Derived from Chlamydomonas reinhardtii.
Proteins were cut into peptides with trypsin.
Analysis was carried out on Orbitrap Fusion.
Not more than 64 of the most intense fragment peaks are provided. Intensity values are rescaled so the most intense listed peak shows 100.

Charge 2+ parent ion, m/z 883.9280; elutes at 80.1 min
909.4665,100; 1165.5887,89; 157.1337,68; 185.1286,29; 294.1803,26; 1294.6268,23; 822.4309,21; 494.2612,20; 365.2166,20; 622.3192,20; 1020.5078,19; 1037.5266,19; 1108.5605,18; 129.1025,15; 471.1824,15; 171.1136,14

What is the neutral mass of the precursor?
1765.841 Da = 2 × (m/z − 1.00728).

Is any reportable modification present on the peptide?
The answer is no.

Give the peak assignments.
294.18 = y2; 365.22 = y3; 494.26 = y4; 622.32 = y5; 822.43 = y7; 909.47 = y8; 1037.53 = y9; 1108.56 = y10; 1165.59 = y11; 1294.63 = y12; 185.13 = b2; 129.10 = y1-H2O; 1020.51 = y9-NH3; 157.13 = a2; 171.11 = internal IG

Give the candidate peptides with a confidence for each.
AIGSGSEGAQSSLQEAFK
Assignment confidence: almost certain, 99%
Next best: none found

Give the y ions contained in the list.
y2, y3, y4, y5, y7, y8, y9, y10, y11 and y12.

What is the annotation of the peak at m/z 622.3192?
m/z 622.3192 is identified as y5, representing the last 5 residues (QEAFK), charge 1+.